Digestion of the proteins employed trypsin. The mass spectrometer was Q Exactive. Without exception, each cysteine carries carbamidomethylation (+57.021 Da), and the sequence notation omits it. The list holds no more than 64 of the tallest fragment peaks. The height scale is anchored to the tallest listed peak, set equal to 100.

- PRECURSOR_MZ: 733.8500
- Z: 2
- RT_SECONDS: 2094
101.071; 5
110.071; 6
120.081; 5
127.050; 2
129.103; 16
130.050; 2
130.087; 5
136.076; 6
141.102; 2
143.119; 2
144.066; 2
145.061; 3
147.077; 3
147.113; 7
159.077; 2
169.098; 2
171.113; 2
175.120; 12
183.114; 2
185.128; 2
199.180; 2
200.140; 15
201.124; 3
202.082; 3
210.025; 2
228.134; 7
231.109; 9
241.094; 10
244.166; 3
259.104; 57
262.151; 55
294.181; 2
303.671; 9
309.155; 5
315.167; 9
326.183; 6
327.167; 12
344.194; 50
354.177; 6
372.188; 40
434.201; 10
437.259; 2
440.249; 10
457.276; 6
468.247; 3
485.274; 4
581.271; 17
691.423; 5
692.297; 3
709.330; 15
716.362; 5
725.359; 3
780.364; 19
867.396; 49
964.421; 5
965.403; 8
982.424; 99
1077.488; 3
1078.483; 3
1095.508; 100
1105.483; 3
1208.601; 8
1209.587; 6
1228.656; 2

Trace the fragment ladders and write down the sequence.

Precursor record: m/z 733.8500 | charge 2+ | neutral mass 1465.685 Da.

y-ion series, C-terminus onward, starting at 19.018 (water plus a proton):
y1 175.120: +156.102 = R
y2 262.151: +87.031 = S
y4 434.201: +172.050 = a gap that could be D + G
y5 581.271: +147.070 = F
y6 709.330: +128.059 = Q
y7 780.364: +71.034 = A
y8 867.396: +87.032 = S
y9 982.424: +115.028 = D
y10 1095.508: +113.084 = L/I
y11 1208.601: +113.093 = L/I
Mass difference, last y ion to MH+: 258.09 = tentatively E + E

b ions, from the N-terminus, starting at a proton (1.007):
b2 145.061: +144.054 = a gap that could be G + S
b3 259.104: +114.043 = N
b4 372.188: +113.084 = L/I
b5 485.274: +113.086 = L/I

From these steps alone: (144.054 Da)NLLDSAQF(172.050 Da)SR. Each L may be isoleucine.

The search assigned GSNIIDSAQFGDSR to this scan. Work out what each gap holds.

144.054: GS, 144.053 by calculation
172.050: GD, 172.048 by calculation
Its calculated mass is 1465.680 Da, and the precursor gives 1465.685.

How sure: 99%
Fragment assignments:
101.071 immonium Q
120.081 immonium F
127.050 b2-H2O
145.061 b2
159.077 SA internal
175.120 y1
200.140 NI-CO internal
202.082 SN internal
228.134 NI internal
231.109 a3
241.094 b3-H2O
259.104 b3
262.151 y2
315.167 SNI internal
344.194 a4
354.177 b4-H2O
372.188 b4
434.201 y4
457.276 a5
468.247 b5-NH3
485.274 b5
581.271 y5
692.297 y6-NH3
709.330 y6
780.364 y7
867.396 y8
964.421 y9-H2O
965.403 y9-NH3
982.424 y9
1078.483 y10-NH3
1095.508 y10
1208.601 y11